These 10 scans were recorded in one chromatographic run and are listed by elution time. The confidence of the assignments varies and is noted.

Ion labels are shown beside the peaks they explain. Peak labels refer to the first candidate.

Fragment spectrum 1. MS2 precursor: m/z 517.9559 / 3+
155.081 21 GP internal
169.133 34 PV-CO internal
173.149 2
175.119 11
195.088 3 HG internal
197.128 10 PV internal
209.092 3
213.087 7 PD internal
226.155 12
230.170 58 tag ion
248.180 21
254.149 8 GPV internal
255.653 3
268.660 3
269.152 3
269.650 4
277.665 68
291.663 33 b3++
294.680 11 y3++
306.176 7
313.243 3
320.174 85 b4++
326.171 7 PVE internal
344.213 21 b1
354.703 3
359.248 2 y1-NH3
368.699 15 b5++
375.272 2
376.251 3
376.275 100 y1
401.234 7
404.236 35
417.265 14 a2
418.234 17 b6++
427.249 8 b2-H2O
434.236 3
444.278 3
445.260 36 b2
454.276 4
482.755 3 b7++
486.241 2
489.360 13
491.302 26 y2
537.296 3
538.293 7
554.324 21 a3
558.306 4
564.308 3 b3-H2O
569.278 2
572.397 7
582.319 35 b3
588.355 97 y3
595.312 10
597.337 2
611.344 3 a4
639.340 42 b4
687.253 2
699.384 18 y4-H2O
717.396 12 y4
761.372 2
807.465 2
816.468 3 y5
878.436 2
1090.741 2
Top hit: [TMT6plex]-NTHGPVEPDK[TMT6plex]
Estimated confidence: 99%
Molecular formula: C62[13C]8H112N16[15N]2O21
Share of listed intensity explained: 74%
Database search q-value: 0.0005
Order taken from the database: none

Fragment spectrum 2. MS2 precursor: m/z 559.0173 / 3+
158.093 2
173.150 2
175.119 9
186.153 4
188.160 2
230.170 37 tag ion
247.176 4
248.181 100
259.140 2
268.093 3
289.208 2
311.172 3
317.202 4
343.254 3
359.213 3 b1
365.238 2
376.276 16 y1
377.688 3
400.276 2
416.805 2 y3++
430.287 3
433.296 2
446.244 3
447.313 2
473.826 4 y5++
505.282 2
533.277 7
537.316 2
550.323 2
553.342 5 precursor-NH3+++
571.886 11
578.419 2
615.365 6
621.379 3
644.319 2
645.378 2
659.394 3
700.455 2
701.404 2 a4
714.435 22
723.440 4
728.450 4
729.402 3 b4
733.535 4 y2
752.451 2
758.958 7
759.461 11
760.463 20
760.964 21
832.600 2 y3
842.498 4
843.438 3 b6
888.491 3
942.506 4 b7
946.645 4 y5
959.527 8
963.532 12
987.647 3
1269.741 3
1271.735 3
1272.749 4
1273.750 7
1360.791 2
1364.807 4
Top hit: [TMT6plex]-EIQQ[Deamidated]GGVK[TMT6plex]K[TMT6plex]
Estimated confidence: 35%
Other candidates: [TMT6plex]-EIQ[Deamidated]QGGVK[TMT6plex]K[TMT6plex] 20%; another sequence or form 45%
The fragments leave the site open.

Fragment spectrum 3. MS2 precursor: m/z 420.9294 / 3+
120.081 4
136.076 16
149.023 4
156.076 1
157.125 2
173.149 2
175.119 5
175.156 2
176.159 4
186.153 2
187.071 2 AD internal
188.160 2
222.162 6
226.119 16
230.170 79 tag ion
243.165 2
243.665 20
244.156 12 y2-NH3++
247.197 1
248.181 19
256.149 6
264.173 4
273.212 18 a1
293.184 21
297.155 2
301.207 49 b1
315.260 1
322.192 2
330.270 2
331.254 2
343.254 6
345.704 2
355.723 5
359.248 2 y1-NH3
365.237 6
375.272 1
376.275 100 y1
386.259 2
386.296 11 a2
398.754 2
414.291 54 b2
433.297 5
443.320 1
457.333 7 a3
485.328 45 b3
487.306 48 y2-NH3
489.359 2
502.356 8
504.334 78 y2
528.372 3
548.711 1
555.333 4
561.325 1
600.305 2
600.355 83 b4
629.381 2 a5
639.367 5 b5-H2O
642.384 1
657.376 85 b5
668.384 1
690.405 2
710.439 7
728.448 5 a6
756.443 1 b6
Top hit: [TMT6plex]-ALADGVQK[TMT6plex] as its M+1 isotope
Estimated confidence: 99%
Molecular formula: C50[13C]8H100N12[15N]2O16
Share of listed intensity explained: 77%
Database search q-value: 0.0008
Order taken from the database: none

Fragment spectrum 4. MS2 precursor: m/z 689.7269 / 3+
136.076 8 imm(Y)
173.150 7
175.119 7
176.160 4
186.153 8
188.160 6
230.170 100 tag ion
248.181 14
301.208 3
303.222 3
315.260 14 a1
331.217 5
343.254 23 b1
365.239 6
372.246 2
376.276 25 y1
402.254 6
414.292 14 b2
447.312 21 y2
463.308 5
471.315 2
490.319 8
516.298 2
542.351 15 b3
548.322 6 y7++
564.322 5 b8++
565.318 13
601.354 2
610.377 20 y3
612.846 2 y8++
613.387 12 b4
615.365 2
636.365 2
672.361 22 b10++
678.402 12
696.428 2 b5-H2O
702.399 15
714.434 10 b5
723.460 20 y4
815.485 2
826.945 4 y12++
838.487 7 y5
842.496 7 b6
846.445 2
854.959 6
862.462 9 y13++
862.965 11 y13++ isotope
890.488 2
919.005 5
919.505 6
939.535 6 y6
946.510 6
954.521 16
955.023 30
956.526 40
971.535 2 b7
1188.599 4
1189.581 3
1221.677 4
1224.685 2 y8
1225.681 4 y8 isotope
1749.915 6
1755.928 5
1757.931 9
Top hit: [TMT6plex]-LAQATQERTDLYAK[TMT6plex] as its M+1 isotope
Estimated confidence: 99%
Molecular formula: C85[13C]8H154N22[15N]2O28
Share of listed intensity explained: 57%
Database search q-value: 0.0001
Order taken from the database: none

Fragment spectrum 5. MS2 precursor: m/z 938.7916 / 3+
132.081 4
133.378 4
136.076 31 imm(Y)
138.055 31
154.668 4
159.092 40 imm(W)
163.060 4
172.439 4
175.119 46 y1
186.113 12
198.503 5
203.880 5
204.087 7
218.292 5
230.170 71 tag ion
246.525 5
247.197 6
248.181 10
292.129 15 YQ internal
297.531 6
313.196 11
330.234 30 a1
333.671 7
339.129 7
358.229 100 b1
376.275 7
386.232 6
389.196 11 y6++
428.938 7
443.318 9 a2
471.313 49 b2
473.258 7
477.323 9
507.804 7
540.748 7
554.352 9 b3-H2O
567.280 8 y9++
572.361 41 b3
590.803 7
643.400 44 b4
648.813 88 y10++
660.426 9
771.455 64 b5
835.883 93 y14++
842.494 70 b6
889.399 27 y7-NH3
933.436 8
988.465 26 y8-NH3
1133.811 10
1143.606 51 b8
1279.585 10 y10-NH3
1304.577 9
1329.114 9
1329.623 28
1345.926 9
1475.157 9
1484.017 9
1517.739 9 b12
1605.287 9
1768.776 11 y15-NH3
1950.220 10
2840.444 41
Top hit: [TMT6plex]-QITAQAWDGTTDYQVEETSRER as its M+1 isotope
Estimated confidence: 99%
Molecular formula: C116[13C]4H186N33[15N]O44
Share of listed intensity explained: 73%
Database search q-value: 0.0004
Order taken from the database: W7-D8, G9-D12, Q14-E16, E17-E21

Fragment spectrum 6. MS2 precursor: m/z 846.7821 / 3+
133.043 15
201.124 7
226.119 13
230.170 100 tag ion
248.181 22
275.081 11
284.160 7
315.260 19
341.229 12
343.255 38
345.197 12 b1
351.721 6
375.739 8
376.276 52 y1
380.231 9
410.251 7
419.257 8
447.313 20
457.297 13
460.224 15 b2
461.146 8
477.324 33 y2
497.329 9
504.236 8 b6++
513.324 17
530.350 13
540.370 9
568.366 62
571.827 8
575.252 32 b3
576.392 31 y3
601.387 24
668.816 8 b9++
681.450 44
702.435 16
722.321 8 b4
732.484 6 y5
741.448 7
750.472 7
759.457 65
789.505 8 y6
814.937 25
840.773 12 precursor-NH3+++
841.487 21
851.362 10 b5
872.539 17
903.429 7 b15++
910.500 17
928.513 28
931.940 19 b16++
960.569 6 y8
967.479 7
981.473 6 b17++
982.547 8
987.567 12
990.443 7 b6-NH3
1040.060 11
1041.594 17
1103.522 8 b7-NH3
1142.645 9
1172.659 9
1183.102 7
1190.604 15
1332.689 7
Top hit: [TMT6plex]-DDDFERISELGAGNGGVVTK[TMT6plex] as its M+1 isotope
Estimated confidence: 99%
Molecular formula: C103[13C]8H179N27[15N]2O38
Share of listed intensity explained: 35%
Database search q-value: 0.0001
Order taken from the database: I7-E9, L10-A12, G13-N14

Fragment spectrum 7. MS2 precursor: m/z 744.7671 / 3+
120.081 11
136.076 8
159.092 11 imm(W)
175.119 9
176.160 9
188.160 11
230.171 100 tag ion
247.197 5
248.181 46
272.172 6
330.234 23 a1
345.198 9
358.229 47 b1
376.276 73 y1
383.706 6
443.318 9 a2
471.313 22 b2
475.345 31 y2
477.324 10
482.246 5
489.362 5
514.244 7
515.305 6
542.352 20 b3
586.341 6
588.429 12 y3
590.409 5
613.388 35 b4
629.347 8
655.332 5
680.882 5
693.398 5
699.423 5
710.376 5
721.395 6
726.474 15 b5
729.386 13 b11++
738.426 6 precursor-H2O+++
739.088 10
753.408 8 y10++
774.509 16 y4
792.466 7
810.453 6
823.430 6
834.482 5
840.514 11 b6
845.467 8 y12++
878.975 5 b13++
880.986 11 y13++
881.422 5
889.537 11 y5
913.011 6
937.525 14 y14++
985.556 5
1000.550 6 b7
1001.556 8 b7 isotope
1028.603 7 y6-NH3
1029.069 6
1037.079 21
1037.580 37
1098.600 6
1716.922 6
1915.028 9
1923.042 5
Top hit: [TMT6plex]-QLAALNC[Carbamidomethyl]SVRDWIVK[TMT6plex] as its M+1 isotope
Estimated confidence: 99%
Molecular formula: C94[13C]8H169N25[15N]2O26S
Share of listed intensity explained: 60%
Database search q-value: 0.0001
Order taken from the database: S8-R10

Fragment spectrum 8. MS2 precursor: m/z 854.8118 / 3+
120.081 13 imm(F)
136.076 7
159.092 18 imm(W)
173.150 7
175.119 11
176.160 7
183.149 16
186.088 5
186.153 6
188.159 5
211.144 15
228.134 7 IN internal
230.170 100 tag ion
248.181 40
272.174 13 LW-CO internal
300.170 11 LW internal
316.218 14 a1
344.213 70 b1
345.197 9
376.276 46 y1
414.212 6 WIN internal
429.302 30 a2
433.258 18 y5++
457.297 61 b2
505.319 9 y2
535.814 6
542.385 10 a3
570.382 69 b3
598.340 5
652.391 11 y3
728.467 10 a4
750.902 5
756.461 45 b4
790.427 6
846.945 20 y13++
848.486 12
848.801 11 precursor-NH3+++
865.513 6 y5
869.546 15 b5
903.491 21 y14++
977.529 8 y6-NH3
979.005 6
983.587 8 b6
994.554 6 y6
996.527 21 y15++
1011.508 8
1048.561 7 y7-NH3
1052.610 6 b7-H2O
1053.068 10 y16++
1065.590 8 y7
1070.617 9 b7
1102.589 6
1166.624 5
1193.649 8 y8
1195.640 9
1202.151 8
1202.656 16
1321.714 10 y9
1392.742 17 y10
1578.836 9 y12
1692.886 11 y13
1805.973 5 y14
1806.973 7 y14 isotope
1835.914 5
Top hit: [TMT6plex]-NLLWINSVAQQAEGRFEK[TMT6plex] as its M+1 isotope
Estimated confidence: 99%
Molecular formula: C110[13C]8H187N29[15N]2O32
Share of listed intensity explained: 78%
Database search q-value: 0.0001
Order taken from the database: G14-R15

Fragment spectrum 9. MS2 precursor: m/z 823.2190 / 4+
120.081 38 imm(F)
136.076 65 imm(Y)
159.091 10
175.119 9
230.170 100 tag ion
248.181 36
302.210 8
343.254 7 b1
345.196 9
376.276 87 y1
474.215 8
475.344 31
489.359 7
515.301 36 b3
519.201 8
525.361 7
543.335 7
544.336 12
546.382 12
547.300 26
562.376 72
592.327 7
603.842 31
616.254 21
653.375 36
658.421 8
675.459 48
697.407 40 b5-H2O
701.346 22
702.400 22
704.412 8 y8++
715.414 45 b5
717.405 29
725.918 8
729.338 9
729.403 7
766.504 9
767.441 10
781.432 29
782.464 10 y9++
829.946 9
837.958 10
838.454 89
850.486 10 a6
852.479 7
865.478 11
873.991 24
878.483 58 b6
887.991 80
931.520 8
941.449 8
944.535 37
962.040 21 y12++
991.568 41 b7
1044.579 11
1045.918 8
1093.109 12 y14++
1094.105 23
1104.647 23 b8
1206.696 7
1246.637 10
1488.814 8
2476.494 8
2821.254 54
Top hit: [TMT6plex]-LGDLSYLIYVFPDRPK[TMT6plex]DEVFSK[TMT6plex] as its M+1 isotope
Estimated confidence: 90%
Molecular formula: C147[13C]12H245N30[15N]3O41
Share of listed intensity explained: 38%
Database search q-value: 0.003
Order taken from the database: G2-D3, L4-S5, Y9-V10, F11-D13, P15-S21

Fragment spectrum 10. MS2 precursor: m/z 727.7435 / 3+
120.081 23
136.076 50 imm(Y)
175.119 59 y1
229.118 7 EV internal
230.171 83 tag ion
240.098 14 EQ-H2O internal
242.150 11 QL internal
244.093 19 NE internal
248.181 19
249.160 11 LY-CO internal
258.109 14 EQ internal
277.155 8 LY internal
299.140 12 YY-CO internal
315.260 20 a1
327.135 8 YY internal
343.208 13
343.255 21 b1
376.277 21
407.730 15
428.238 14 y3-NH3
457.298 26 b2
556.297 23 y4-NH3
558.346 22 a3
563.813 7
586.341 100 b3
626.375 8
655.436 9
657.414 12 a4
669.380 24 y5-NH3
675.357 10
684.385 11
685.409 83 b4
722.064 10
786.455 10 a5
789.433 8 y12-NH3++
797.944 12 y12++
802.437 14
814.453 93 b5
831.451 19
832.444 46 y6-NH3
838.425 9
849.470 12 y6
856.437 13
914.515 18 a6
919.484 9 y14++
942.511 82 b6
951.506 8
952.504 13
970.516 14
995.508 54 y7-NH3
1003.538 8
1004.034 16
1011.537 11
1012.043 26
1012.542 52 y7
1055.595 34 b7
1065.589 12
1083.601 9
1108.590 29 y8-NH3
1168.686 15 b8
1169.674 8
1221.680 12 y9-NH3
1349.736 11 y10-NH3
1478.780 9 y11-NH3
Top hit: [TMT6plex]-LNEVEQLLYYLQNRR as its M+1 isotope
Estimated confidence: 99%
Molecular formula: C95[13C]4H159N26[15N]O28
Share of listed intensity explained: 78%
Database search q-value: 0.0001
Order taken from the database: Y10-R14

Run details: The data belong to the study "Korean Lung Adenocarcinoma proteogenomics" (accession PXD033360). Taxonomy: Homo sapiens. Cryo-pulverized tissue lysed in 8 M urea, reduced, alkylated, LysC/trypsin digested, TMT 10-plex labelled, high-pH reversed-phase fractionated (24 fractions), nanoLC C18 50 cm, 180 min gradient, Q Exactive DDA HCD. Experimental condition: material: lung tissue; clinical group: never-smoker lung adenocarcinoma without EGFR or ALK alteration; extract: tryptic peptides, high-pH reversed-phase fraction, global proteome; fraction: 22. Digestion was done with trypsin. For these measurements the instrument was Q Exactive and fragmentation was done by HCD.